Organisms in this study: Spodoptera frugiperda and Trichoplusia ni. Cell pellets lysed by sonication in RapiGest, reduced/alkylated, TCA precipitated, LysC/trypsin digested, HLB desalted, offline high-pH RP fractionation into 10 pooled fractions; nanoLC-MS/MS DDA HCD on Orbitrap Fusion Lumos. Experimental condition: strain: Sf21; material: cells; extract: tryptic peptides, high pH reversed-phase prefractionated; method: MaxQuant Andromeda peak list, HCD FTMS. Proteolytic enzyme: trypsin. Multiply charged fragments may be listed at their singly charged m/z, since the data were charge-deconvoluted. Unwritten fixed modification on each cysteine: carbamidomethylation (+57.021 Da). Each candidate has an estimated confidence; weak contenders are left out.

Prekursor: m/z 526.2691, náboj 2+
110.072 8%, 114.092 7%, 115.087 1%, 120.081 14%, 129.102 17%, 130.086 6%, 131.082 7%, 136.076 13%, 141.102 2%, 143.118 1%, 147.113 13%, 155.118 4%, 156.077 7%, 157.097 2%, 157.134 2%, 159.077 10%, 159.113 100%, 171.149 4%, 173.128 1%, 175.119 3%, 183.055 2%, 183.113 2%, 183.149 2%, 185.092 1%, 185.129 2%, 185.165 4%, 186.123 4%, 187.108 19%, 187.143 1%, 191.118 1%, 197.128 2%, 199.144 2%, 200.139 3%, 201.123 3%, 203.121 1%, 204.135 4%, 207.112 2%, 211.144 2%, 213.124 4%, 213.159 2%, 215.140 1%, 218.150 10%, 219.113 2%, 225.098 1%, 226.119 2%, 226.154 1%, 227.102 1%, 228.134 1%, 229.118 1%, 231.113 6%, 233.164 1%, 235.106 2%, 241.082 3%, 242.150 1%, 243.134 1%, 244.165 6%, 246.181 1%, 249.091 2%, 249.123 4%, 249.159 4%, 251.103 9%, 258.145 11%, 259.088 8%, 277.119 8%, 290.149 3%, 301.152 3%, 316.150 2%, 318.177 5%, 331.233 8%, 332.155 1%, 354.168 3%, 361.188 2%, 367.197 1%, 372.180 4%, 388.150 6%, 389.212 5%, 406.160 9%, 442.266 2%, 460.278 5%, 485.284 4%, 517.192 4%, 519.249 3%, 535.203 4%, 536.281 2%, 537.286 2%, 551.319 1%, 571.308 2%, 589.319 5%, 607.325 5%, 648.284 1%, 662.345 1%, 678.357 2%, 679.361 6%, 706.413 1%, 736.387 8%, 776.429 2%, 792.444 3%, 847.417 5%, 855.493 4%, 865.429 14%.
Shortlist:
1) SVEFEELAK (confidence 0.50)
2) SVEFEEIAK (confidence 0.50)
Measured neutral mass: 1050.524 Da
Assigned peaks under the best match:
ion	m/z
immonium F	120.081
y1-H2O+	129.102
y1-NH3+	130.086
y1+	147.113
internal LA-CO	157.134
a2+	159.113
internal LA	185.129
b2+	187.108
y2-H2O+	200.139
y2-NH3+	201.123
internal EL-CO	215.140
y2+	218.150
internal VE	229.118
internal EL	243.134
internal EF-CO	249.123
internal EF	277.119
b3+	316.150
y3+	331.233
internal EFE-H2O	388.150
internal EFE	406.160
y4-H2O+	442.266
y4+	460.278
internal EFEE	535.203
y5-H2O+	571.308
y5+	589.319
y6+	736.387
y7-H2O+	847.417
y7+	865.429